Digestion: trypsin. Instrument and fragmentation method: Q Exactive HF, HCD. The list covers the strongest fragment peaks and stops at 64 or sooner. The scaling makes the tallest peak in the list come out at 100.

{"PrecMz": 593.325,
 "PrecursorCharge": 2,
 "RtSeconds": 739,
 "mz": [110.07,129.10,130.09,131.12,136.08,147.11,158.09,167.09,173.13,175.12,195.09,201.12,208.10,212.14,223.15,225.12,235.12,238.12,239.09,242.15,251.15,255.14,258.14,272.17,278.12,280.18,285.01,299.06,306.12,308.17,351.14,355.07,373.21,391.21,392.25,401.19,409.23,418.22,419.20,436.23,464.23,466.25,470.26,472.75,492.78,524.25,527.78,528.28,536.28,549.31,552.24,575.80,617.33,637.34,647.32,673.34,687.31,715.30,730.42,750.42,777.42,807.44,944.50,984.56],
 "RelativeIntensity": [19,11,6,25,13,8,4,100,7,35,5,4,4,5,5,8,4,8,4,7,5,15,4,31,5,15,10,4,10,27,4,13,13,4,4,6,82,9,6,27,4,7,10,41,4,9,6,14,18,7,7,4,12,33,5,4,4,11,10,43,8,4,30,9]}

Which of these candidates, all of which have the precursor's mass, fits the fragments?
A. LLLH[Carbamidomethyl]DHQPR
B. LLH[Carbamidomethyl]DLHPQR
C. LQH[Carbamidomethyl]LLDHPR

The answer is LQH[Carbamidomethyl]LLDHPR, option C. Matched b and y ion counts: 2 for A, 2 for B and 12 for C.

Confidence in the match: probable
Labelled peaks:
y_3+ 409.23
y_6+ 750.42
y_7++ 472.75
y_1+ 175.12
y_5+ 637.34
y_2+ 272.17
y_7+ 944.50
internal H[Carbamidomethyl]L 308.17
b_3+ 436.23
immonium H 110.07
internal H[Carbamidomethyl]LLD 536.28
internal H[Carbamidomethyl]L-CO 280.18
y_2-NH3+ 255.14
y_8-NH3++ 528.28
y_4+ 524.25
b_3-H2O+ 418.22
b_6+ 777.42
b_2-NH3+ 225.12
b_2+ 242.15
b_4+ 549.31
b_3-NH3+ 419.20
y_8-H2O++ 527.78
internal HP 235.12
y_1-NH3+ 158.09